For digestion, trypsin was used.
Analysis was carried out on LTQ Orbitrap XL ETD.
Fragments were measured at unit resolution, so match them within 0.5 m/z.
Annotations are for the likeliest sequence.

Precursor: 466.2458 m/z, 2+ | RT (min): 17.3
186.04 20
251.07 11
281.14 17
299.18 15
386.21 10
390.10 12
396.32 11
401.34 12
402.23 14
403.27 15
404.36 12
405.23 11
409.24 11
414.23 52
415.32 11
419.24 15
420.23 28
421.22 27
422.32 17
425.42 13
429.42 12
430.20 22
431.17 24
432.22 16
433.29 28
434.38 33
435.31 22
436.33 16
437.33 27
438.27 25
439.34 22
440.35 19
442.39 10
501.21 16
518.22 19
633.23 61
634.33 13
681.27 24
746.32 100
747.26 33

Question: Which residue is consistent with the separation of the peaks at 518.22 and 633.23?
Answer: gap=115.01; residue=aspartate (D); residue mass=115.03

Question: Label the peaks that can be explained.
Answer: 390.10 = y(3), 518.22 = y(4), 633.23 = y(5), 746.32 = y(6), 186.04 = b(2), 299.18 = b(3), 414.23 = b(4), 501.21 = y(4)-NH3, 281.14 = b(3)-H2O, 386.21 = a(4), 415.32 = b(4) M+1, 634.33 = y(5) M+1, 747.26 = y(6) M+1

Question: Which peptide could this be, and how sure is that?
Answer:
- GKLDQNEK	firm, 99%

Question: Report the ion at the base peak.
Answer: The ion at m/z 746.32 is y(6), corresponding to the last 6 residues (LDQNEK), charge 1+.

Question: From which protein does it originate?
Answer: Isocitrate dehydrogenase (NADP(+)) (TCDM_01966, V5B7J1), residues 4 to 11.

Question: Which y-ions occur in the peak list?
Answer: y3, y4, y5 and y6.